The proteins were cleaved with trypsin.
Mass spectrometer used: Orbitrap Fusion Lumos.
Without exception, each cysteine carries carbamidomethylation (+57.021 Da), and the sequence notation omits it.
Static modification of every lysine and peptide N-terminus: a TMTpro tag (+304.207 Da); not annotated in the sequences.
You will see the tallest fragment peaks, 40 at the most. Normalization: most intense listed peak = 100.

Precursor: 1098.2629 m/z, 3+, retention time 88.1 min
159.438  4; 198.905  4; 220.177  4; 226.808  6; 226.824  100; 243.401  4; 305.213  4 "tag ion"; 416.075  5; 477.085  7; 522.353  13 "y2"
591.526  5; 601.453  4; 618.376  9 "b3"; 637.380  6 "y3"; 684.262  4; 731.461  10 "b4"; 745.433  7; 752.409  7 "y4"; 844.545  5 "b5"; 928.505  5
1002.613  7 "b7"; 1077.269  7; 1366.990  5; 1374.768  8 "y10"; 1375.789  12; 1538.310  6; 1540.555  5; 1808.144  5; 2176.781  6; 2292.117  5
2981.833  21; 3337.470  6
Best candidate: AIELLGTM[+15.9949]QGGYNIHPLIDALDDAK
Certainty: 90%
Modifications: oxidation on M8
Precursor mass error: -0.0 ppm
Order taken from the database: A1-E3, G6-T7, M8-H15, P16-L21, A24-K25